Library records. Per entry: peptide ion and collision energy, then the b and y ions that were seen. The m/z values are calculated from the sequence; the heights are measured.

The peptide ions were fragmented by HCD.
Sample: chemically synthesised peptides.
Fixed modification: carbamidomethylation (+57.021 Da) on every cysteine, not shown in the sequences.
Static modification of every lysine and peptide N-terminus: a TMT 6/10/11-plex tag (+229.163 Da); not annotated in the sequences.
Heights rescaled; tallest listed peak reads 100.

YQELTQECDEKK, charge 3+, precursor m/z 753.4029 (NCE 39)
367.27 : 26 y2++ | 376.28 : 80 y1 | 393.23 : 80 b1 | 431.79 : 100 y3++ | 489.31 : 10 y4++ |
521.29 : 54 b2 | 569.32 : 26 y5++ | 633.84 : 11 y6++ | 650.33 : 99 b3 | 697.87 : 6 y7++ |
733.53 : 16 y2 | 748.39 : 22 y8++ | 763.42 : 44 b4 | 804.94 : 22 y9++ | 862.58 : 22 y3 |
864.47 : 30 b5 | 869.46 : 12 y10++ | 933.49 : 10 y11++ | 941.97 : 9 b11++ | 977.60 : 9 y4 |
992.53 : 13 b6 | 1121.57 : 17 b7 | 1137.63 : 13 y5 | 1266.68 : 11 y6 | 1396.63 : 13 b9

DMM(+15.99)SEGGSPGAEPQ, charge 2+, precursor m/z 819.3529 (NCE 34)
147.08 : 18 y1 | 244.13 : 100 y2 | 345.20 : 4 b1 | 373.17 : 2 y3 | 476.24 : 1 b2 |
598.28 : 10 y6 | 623.27 : 2 b3 | 710.31 : 2 b4 | 839.35 : 5 b5 | 896.37 : 2 b6 |
953.39 : 6 b7 | 1040.42 : 19 b8 | 1194.50 : 2 b10 | 1265.53 : 6 b11 | 1394.58 : 15 b12

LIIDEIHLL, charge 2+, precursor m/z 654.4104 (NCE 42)
245.19 : 3 y2 | 343.25 : 22 b1 | 382.24 : 7 y3 | 456.34 : 28 b2 | 532.32 : 3 b7++ |
569.42 : 13 b3 | 684.45 : 60 b4 | 813.49 : 100 b5 | 926.58 : 26 b6

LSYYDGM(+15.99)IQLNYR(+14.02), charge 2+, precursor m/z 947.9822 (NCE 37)
189.13 : 55 y1 | 343.25 : 95 b1 | 352.20 : 16 y2 | 430.29 : 77 b2 | 466.24 : 8 y3 |
579.32 : 15 y4 | 593.35 : 48 b3 | 707.38 : 18 y5 | 756.41 : 31 b4 | 820.47 : 17 y6 |
871.44 : 100 b5 | 928.46 : 44 b6 | 1024.52 : 6 y8 | 1302.61 : 6 y10